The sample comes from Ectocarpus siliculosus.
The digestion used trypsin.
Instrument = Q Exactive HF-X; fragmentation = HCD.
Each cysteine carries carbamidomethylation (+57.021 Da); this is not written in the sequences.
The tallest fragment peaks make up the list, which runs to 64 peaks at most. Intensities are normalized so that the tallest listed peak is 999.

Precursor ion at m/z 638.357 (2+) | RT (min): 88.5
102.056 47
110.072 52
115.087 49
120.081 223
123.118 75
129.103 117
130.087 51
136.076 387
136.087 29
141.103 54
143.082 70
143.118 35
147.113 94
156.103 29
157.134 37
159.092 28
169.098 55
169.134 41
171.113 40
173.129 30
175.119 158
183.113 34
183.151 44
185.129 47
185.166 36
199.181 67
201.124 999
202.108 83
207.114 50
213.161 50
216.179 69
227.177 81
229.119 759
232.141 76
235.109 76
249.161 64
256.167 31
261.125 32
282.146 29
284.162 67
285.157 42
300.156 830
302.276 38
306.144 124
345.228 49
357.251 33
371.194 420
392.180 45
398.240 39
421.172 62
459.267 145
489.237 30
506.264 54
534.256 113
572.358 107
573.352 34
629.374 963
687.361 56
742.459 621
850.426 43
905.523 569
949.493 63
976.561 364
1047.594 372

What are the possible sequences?
DIAAYLGINLGR, almost certain, 99%

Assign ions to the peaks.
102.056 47 n/a
110.072 52 n/a
115.087 49 internal-AA-28
120.081 223 n/a
123.118 75 n/a
129.103 117 n/a
130.087 51 n/a
136.076 387 imm. Y
136.087 29 n/a
141.103 54 n/a
143.082 70 internal-AA
143.118 35 internal-LG-28
147.113 94 n/a
156.103 29 n/a
157.134 37 internal-IA-28
159.092 28 n/a
169.098 55 n/a
169.134 41 n/a
171.113 40 internal-LG
173.129 30 n/a
175.119 158 y1
183.113 34 n/a
183.151 44 n/a
185.129 47 internal-IA
185.166 36 n/a
199.181 67 n/a
201.124 999 a2
202.108 83 n/a
207.114 50 internal-AY-28
213.161 50 n/a
216.179 69 n/a
227.177 81 n/a
229.119 759 b2
232.141 76 y2
235.109 76 internal-AY
249.161 64 n/a
256.167 31 internal-IAA
261.125 32 n/a
282.146 29 b3-18
284.162 67 n/a
285.157 42 internal-GIN
300.156 830 b3
302.276 38 n/a
306.144 124 internal-AAY
345.228 49 y3
357.251 33 n/a
371.194 420 b4
392.180 45 n/a
398.240 39 internal-LGIN
421.172 62 n/a
459.267 145 y4
489.237 30 n/a
506.264 54 a5
534.256 113 b5
572.358 107 y5
573.352 34 n/a
629.374 963 y6
687.361 56 n/a
742.459 621 y7
850.426 43 n/a
905.523 569 y8
949.493 63 n/a
976.561 364 y9
1047.594 372 y10

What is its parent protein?
ribose-phosphate diphosphokinase (Esi_0252_0005, D7FTL1), residues 159 to 170.